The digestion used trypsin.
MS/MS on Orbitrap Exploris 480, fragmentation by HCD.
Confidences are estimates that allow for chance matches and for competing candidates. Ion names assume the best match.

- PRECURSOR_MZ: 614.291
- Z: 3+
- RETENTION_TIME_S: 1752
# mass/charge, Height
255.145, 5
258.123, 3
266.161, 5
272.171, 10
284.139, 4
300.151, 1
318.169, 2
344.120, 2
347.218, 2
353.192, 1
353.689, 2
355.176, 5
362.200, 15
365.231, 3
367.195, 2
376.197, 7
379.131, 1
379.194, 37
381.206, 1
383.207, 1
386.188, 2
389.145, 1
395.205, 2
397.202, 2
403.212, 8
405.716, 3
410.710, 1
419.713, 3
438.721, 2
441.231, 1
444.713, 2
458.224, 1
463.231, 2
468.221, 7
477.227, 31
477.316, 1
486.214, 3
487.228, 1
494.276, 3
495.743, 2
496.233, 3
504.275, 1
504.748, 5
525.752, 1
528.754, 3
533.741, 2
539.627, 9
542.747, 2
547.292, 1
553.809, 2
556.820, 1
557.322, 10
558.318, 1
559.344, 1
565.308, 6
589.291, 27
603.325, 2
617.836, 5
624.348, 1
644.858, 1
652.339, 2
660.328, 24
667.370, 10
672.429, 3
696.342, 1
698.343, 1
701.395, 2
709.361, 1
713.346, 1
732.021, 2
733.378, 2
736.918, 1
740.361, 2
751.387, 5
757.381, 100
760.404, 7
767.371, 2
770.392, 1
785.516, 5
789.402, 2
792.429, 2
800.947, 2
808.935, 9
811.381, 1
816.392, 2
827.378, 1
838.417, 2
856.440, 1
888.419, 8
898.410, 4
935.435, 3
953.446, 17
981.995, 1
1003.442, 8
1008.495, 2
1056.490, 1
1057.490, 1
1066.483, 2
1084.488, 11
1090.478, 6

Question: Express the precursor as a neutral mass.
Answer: 1839.851 Da, the result of (m/z minus 1.00728) times 3.

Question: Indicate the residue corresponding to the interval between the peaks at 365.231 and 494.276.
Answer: Observed difference: 129.045. Matching residue: glutamate (E). Residue mass: 129.043.

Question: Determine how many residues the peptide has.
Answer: Its length is 15 residues.

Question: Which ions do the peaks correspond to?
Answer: 272.171 y2 | 403.212 y3 | 589.291 y4 | 660.328 y5 | 757.381 y6 | 379.194 y6 2+ | 888.419 y7 | 444.713 y7 2+ | 1003.442 y8 | 1090.478 y9 | 266.161 b2 | 365.231 b3 | 494.276 b4 | 565.308 b5 | 751.387 b6 | 376.197 b6 2+ | 838.417 b7 | 419.713 b7 2+ | 953.446 b8 | 477.227 b8 2+ | 1084.488 b9 | 542.747 b9 2+ | 255.145 y2-NH3 | 386.188 y3-NH3 | 740.361 y6-NH3 | 347.218 b3-H2O | 733.378 b6-H2O | 367.195 b6-H2O 2+ | 410.710 b7-H2O 2+ | 935.435 b8-H2O | 468.221 b8-H2O 2+ | 1066.483 b9-H2O | 533.741 b9-H2O 2+ | 1056.490 a9 | 258.123 internal-AW | 355.176 internal-PAW | 389.145 internal-WSD | 486.214 internal-MPAW | 1057.490 a9 isotope

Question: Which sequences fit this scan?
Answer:
#1 HKVEAWSDMPAWMPR	0.99
Probably mixed in: DNNVIIAEVLK [z=2] - 344.120 b3 | 559.344 y5 | 672.429 y6 | 785.516 y7